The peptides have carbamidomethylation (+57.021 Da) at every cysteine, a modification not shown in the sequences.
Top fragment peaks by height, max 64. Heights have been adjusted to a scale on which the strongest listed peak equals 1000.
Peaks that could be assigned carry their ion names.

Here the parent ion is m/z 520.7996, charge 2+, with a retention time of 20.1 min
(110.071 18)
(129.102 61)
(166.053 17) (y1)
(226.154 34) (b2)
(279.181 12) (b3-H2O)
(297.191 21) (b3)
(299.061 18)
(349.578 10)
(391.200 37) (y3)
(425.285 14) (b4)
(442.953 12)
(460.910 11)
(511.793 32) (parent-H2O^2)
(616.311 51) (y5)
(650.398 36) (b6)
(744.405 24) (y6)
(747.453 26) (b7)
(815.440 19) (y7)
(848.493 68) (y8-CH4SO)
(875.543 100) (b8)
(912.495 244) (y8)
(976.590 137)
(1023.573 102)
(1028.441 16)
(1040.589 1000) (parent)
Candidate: KPAKPQPKM[Oxidation]
Reliability: near certain, 99%
Mods: oxidation on M9
Mass error: -0.2 ppm
Backbone bonds with an ion: 7 of 8
Species: Homo sapiens

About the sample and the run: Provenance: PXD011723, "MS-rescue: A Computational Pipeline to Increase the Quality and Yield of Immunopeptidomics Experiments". The material is from Homo sapiens. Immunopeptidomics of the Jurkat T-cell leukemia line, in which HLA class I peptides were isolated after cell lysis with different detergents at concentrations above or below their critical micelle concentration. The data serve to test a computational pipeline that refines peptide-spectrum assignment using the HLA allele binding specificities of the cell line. These are peptides measured without any protease digest. Mass spectrometer: Orbitrap Fusion Lumos.